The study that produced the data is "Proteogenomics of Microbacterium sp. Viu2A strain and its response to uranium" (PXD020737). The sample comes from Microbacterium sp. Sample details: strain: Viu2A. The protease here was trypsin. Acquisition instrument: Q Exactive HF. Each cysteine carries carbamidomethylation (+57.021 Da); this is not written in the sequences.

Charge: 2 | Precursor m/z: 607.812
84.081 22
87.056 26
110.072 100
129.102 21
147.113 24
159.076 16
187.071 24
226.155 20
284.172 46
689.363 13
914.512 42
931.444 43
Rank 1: GENPKEYLHK
Reliability: 0.99
Molecular formula: C54H83N15O17
Calculated monoisotopic mass: 1213.6091 Da
Order not shown by the fragments: G1-E2, P4-K5, E6-L8
What each peak is: imm. K-NH3 (84.081), imm. N (87.056), imm. H (110.072), y1-H2O (129.102), y1 (147.113), a2 (159.076), b2 (187.071), int(PK) (226.155), y2 (284.172), y5 (689.363), y7 (914.512), b8 (931.444)